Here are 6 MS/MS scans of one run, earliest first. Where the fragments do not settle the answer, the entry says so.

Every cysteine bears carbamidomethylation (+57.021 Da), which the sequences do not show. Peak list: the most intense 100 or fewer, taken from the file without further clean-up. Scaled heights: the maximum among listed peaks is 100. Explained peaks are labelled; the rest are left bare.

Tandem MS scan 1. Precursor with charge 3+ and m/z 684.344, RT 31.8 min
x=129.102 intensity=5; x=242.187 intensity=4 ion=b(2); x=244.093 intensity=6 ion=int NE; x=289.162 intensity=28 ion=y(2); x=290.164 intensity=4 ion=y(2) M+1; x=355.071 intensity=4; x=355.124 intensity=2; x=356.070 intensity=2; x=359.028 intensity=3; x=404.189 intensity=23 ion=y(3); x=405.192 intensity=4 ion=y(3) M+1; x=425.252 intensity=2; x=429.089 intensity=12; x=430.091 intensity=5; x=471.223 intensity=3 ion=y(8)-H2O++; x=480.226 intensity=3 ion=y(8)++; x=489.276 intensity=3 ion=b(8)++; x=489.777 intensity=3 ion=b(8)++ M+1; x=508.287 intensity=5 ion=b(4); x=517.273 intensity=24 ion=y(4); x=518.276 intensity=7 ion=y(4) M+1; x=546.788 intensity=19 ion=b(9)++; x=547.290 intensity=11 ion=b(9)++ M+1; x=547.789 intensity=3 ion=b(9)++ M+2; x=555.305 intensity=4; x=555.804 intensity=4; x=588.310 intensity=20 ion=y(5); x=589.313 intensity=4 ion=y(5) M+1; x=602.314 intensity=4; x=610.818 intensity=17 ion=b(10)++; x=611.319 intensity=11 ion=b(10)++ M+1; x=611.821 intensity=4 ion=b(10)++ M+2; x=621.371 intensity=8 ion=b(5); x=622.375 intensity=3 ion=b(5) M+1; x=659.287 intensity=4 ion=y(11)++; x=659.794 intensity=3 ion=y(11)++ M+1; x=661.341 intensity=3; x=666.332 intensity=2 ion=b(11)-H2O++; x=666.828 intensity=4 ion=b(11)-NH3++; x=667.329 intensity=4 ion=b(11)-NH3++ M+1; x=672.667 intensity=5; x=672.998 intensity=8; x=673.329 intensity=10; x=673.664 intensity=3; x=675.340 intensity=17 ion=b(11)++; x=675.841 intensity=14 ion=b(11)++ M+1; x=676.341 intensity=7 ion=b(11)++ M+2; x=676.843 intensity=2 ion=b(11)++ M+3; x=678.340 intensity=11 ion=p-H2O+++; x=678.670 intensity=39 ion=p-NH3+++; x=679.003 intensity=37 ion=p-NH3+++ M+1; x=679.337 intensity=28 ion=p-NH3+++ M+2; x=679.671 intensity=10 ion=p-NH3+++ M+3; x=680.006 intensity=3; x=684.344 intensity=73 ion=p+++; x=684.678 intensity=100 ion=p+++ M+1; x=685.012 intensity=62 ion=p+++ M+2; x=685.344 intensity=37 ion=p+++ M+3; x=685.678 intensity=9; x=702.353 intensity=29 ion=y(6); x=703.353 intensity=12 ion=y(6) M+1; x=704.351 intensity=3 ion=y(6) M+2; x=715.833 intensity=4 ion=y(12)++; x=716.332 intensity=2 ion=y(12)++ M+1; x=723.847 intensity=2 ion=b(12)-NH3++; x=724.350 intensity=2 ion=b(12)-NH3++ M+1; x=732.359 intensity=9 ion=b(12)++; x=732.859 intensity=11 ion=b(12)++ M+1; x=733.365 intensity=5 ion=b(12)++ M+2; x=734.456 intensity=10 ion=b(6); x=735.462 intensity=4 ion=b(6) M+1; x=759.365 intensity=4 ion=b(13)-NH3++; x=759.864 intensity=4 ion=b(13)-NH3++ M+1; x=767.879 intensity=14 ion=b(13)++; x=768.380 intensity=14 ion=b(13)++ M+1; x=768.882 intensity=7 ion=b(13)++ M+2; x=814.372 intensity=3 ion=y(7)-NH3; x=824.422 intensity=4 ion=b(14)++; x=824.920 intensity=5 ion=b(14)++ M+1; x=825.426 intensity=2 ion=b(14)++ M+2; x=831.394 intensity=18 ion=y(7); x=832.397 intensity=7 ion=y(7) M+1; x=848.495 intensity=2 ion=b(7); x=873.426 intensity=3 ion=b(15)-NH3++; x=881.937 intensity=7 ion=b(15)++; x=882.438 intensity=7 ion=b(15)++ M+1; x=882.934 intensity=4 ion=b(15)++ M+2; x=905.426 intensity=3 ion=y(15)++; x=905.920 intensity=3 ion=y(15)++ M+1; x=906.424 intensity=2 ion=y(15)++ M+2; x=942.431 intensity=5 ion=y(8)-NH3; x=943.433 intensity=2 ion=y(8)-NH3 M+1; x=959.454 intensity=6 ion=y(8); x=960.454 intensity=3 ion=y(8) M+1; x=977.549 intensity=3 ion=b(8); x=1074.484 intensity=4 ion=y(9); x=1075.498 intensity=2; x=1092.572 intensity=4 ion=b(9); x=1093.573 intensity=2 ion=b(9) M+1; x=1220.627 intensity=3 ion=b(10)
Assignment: IKHEIINEDQENAIDNR
Estimated confidence: 99%
Lower-ranked matches: none close
Matched intensity: 91% | Neutral mass: 2050.010 Da

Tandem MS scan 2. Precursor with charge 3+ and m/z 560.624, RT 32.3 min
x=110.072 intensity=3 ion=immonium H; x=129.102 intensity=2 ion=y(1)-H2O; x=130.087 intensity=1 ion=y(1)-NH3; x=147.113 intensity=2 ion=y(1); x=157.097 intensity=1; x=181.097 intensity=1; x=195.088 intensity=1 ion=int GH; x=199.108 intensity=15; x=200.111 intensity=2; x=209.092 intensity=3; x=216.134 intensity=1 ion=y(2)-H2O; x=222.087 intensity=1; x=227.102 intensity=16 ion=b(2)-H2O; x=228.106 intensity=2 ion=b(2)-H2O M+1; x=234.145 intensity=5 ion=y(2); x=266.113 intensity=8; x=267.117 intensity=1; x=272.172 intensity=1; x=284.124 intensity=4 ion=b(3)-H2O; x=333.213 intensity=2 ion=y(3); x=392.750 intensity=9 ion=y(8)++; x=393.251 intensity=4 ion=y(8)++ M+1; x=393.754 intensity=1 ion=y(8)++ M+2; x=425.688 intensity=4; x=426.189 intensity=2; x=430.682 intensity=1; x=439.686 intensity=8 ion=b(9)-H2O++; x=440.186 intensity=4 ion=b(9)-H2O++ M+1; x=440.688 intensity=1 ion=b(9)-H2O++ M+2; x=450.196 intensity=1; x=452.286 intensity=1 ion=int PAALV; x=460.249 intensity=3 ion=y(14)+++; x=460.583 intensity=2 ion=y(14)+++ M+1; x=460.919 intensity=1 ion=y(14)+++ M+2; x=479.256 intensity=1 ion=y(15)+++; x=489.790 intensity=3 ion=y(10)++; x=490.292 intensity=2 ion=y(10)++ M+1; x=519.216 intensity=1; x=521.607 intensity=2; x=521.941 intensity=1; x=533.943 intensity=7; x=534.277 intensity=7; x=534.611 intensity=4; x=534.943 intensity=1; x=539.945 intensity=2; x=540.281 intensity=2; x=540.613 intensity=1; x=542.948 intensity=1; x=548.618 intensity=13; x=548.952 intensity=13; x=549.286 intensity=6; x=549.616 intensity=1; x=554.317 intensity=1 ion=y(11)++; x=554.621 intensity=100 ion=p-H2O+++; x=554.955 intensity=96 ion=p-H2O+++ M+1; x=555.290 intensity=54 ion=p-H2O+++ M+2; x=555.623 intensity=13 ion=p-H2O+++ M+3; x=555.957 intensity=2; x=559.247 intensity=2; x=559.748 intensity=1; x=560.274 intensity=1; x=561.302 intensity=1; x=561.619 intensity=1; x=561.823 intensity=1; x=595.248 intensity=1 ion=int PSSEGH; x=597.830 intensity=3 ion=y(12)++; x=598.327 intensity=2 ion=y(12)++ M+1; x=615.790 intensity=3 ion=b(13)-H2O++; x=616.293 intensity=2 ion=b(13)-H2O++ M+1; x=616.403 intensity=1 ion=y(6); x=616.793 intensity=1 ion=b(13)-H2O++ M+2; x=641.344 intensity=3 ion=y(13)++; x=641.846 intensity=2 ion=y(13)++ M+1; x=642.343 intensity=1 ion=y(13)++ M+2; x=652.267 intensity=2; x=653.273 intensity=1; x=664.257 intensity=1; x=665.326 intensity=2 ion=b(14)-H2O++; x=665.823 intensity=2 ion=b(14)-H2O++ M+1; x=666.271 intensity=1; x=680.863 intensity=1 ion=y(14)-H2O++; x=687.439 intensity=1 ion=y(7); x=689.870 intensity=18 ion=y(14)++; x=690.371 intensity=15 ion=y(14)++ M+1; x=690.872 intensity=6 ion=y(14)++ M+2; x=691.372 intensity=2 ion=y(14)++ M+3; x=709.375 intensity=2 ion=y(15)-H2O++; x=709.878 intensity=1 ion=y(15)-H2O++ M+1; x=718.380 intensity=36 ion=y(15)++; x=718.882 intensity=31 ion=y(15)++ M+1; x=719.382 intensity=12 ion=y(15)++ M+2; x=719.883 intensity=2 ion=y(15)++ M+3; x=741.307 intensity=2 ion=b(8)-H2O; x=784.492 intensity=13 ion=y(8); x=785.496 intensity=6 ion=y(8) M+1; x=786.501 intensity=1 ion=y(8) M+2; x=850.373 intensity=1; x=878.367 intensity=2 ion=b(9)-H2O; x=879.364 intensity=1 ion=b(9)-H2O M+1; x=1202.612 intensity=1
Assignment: (ac)-TTGPSSEGHPAALVVSK
Estimated confidence: 99%
Lower-ranked matches: none close
Matched intensity: 81% | Neutral mass: 1678.850 Da

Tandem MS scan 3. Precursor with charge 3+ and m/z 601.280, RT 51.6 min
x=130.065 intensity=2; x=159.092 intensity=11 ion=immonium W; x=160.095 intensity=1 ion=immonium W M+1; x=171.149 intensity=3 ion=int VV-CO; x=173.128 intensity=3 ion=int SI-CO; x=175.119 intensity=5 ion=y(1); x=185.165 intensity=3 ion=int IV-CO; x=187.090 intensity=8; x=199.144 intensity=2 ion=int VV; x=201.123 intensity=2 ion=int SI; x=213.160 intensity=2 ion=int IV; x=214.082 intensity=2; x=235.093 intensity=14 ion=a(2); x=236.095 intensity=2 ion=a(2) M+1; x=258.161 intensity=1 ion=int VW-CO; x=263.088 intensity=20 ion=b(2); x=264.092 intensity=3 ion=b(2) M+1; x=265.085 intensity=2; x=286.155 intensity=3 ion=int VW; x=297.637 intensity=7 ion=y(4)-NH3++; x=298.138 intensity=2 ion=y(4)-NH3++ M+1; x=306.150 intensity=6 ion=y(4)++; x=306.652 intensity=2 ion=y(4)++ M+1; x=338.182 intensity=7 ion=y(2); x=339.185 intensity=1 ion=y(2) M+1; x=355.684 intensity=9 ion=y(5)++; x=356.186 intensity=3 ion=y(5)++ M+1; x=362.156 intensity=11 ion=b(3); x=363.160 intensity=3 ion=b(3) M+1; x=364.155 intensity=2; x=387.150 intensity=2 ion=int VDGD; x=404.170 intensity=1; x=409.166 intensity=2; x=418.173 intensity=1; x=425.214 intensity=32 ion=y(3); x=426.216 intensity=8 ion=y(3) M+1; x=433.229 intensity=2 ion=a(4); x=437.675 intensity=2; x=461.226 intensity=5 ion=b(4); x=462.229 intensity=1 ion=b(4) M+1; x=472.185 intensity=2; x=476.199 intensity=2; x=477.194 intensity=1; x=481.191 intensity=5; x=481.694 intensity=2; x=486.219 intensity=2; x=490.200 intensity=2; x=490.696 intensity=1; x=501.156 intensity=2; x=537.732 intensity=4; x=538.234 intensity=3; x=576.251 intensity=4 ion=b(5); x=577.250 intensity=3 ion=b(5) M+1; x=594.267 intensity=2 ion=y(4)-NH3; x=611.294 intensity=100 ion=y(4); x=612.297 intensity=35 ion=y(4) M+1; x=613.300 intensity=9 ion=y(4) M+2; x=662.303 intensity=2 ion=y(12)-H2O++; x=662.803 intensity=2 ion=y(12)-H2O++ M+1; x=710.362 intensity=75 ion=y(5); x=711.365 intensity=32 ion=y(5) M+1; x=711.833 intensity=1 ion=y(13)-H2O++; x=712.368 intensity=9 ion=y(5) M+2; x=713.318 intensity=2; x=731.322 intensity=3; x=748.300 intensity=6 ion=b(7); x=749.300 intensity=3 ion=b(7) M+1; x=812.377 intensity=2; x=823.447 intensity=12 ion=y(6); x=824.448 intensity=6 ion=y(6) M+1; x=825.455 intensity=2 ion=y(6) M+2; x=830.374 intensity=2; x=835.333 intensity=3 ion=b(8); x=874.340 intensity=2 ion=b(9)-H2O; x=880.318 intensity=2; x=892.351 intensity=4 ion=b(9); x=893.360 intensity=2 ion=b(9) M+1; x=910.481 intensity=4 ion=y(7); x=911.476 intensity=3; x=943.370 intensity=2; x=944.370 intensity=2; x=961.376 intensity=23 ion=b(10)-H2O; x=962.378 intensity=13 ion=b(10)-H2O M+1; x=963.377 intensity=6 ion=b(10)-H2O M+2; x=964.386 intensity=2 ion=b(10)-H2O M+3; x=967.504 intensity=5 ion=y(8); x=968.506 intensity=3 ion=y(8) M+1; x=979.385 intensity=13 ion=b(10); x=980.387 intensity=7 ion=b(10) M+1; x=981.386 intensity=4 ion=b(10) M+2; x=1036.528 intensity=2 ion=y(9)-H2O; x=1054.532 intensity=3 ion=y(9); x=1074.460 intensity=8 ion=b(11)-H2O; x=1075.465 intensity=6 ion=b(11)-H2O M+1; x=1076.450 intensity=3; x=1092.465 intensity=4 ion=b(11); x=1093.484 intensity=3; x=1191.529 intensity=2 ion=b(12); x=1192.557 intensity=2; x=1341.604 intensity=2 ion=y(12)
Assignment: MMVVDGDSGSIVWSYR
Estimated confidence: 99%
Lower-ranked matches: none close
Matched intensity: 89% | Neutral mass: 1800.818 Da

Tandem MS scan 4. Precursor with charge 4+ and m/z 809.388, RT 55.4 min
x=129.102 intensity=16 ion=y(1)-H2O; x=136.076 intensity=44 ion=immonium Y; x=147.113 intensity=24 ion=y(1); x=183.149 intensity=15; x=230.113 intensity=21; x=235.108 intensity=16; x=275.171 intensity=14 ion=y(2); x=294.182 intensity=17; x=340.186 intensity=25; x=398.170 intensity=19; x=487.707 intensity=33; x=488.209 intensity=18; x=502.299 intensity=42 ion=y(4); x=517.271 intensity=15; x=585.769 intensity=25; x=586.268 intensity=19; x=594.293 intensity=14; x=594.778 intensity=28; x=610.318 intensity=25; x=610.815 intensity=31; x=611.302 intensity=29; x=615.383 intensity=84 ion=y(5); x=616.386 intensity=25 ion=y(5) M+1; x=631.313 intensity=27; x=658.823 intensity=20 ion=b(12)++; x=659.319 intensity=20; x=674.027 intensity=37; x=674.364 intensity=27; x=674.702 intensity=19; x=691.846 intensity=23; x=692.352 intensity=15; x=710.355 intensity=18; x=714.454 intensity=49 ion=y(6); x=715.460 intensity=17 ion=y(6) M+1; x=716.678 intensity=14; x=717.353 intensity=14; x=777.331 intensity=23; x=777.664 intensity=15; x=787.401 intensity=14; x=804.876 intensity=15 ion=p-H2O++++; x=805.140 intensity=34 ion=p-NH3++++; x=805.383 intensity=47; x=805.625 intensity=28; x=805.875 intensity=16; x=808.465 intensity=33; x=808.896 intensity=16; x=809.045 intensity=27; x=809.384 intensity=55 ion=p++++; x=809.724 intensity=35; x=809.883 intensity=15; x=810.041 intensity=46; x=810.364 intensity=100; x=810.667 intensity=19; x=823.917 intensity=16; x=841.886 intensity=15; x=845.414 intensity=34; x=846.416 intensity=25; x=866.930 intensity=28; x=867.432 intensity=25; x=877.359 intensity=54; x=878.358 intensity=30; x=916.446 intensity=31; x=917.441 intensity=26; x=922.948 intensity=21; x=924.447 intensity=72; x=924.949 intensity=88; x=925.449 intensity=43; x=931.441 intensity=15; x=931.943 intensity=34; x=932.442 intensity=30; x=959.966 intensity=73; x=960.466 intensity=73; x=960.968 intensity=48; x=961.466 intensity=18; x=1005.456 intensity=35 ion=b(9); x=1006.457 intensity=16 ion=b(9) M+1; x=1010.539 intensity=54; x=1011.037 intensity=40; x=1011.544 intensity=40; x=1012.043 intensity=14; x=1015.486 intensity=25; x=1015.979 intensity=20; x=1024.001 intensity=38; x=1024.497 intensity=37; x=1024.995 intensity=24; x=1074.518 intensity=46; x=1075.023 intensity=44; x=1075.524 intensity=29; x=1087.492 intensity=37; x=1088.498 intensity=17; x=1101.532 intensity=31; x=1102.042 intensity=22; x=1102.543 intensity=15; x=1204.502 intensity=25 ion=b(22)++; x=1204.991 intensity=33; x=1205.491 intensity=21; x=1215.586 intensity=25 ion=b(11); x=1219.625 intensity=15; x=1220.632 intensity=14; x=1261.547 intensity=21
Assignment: KSPDLGEYDPLTQADSDESEDDLVLNLQK
Estimated confidence: 90%
Lower-ranked matches: none close
Matched intensity: 18% | Neutral mass: 3233.523 Da

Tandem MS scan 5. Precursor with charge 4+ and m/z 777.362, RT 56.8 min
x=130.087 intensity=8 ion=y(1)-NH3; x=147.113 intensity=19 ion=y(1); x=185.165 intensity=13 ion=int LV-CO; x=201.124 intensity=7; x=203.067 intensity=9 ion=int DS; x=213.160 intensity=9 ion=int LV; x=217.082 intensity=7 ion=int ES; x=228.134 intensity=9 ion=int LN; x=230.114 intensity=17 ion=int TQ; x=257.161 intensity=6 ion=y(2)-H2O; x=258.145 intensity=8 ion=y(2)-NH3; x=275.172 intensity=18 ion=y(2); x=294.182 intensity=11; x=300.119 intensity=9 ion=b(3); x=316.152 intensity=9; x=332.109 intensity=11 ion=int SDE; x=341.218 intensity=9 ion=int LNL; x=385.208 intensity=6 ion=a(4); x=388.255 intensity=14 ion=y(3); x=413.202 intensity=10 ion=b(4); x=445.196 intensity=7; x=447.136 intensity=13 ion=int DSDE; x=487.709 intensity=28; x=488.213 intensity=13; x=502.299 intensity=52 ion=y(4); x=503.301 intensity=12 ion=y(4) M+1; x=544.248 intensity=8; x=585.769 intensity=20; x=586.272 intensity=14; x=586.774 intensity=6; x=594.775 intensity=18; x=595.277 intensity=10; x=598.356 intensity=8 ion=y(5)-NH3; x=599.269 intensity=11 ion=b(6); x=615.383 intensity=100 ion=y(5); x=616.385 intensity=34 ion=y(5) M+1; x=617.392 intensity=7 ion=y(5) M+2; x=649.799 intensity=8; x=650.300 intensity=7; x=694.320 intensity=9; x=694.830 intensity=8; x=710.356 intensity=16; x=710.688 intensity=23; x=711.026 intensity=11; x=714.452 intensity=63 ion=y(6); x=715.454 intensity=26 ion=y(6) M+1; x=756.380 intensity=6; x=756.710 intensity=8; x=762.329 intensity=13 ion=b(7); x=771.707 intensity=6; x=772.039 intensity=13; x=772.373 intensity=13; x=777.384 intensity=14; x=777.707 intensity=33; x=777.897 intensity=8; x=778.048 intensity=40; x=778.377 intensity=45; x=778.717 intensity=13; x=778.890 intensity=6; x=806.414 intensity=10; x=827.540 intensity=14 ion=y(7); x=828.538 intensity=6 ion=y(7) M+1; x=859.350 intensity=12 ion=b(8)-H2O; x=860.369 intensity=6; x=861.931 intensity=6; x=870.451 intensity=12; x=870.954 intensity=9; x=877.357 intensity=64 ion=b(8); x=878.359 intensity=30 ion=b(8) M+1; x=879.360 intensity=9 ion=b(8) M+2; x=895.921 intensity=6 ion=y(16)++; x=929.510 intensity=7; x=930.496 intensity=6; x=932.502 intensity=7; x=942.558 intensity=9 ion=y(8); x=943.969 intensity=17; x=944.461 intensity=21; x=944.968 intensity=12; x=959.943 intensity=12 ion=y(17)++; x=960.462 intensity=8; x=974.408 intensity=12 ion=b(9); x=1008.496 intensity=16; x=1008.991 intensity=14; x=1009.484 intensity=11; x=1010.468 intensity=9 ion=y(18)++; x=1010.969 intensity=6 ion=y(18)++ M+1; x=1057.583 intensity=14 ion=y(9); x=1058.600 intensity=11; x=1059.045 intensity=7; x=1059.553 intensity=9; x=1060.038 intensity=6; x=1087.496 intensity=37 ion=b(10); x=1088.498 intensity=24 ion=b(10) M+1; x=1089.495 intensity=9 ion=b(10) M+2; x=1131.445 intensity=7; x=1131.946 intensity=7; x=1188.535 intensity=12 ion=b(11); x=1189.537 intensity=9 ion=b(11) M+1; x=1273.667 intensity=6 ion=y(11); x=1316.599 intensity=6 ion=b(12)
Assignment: SPDLGEYDPLTQADSDESEDDLVLNLQK
Estimated confidence: 98%
Lower-ranked matches: none close
Matched intensity: 56% | Neutral mass: 3105.419 Da

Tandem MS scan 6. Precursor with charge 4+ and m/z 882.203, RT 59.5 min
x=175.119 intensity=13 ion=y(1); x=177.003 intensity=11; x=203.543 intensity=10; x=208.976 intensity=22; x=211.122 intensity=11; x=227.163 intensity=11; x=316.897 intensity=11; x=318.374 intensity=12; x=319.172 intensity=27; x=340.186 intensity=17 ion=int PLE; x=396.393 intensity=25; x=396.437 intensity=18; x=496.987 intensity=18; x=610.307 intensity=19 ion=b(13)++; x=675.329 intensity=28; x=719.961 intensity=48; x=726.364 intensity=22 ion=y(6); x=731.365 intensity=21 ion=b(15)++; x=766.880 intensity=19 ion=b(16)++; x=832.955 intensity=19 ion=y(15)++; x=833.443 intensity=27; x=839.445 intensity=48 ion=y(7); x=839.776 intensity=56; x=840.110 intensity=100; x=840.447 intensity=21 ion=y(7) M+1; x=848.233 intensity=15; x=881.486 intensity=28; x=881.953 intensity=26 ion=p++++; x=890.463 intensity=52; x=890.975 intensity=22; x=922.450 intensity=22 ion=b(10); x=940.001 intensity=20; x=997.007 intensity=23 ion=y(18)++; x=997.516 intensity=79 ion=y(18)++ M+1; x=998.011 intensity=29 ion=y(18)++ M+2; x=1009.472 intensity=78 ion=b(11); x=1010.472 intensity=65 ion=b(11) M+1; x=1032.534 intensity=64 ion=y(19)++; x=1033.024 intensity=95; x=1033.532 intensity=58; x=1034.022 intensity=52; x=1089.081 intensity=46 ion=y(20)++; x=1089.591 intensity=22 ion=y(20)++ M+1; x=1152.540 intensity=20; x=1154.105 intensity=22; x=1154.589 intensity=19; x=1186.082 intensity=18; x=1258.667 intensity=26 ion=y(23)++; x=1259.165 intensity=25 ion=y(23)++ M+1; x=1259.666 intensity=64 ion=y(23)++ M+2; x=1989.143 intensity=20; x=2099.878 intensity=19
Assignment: HLGSQGGGDLSPLELADVNGDGLRDVLLSFVMSR at M+1
Estimated confidence: 80%
Lower-ranked matches: HLGSQGGGDLSPLELADVN(deam)GDGLRDVLLSFVMSR (10%)
The extra dalton could be deamidation or an isotope peak.
Neutral mass: 3524.783 Da (M+1 peak)

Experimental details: Species sampled: Homo sapiens. Digestion was done with trypsin. Peptides were fragmented with HCD.